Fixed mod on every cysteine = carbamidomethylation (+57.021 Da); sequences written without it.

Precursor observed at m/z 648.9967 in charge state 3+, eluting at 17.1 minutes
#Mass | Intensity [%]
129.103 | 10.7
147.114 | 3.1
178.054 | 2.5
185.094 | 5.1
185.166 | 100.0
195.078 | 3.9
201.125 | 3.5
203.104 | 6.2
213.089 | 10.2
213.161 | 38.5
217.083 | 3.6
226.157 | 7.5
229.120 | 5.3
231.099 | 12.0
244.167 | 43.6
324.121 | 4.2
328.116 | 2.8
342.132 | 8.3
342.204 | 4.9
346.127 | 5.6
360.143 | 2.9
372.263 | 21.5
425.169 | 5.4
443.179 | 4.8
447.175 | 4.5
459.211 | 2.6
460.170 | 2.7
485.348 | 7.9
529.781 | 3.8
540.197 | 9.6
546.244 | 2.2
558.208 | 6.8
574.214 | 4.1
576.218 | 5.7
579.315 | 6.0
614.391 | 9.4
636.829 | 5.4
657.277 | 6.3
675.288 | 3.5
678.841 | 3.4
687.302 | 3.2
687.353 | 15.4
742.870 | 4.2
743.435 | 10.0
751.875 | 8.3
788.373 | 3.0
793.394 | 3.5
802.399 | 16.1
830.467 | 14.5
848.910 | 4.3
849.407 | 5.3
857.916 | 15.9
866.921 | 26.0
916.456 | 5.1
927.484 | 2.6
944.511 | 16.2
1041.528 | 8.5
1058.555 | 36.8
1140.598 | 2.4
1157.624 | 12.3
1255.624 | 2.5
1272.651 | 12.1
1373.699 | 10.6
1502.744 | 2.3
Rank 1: LVETETDVNNSEEIKPK
Confidence: 99%
Alternative assignments: none
Chemical formula: C82H137N21O33 | Monoisotopic mass: 1943.9688 Da | Precursor error: -0.3 ppm | Explained intensity: 88% | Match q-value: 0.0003 | Source protein: 50S ribosomal protein L17 (rplQ, Q1Q167) | Protein positions: 166-182
Assigned peaks: 185.17 -> a2 | 244.17 -> y2 | 213.16 -> b2 | 1058.56 -> y9 | 866.92 -> y15 2+ | 372.26 -> y3 | 944.51 -> y8 | 802.40 -> y14 2+ | 857.92 -> y15-H2O 2+ | 687.35 -> y12 2+ | 830.47 -> y7 | 1157.62 -> y10 | 1272.65 -> y11 | 231.10 -> internal ET | 129.10 -> y1-H2O | 1373.70 -> y12 | 213.09 -> internal ET-H2O | 743.44 -> y6 | 614.39 -> y5 | 1041.53 -> y9-NH3 | 342.13 -> internal ETE-H2O | 751.88 -> y13 2+ | 485.35 -> y4 | 226.16 -> y2-H2O | 203.10 -> internal ET-CO | 579.32 -> y10 2+ | 346.13 -> internal ETD | 636.83 -> y11 2+ | 229.12 -> internal VE | 916.46 -> y16 2+ | 342.20 -> b3 | 447.18 -> internal TETD | 742.87 -> y13-H2O 2+ | 529.78 -> y9 2+ | 217.08 -> internal TD | 201.13 -> internal VE-CO | 793.39 -> y14-H2O 2+ | 678.84 -> y12-NH3 2+ | 147.11 -> y1 | 788.37 -> b7 | 360.14 -> internal ETE | 328.12 -> internal ETD-H2O | 460.17 -> internal NSEE | 927.48 -> y8-NH3 | 459.21 -> internal VETE | 1255.62 -> y11-NH3 | 1140.60 -> y10-NH3 | 1502.74 -> y13

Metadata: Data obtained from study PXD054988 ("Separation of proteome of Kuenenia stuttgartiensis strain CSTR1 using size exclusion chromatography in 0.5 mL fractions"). Sample from Candidatus Kuenenia stuttgartensis. The sample: run type: fraction series; strain: CSTR1; material: cell extract; extract: size exclusion fraction F3 (0.5 mL); fraction: F3. Digest: trypsin. These are HCD spectra acquired on Orbitrap Fusion.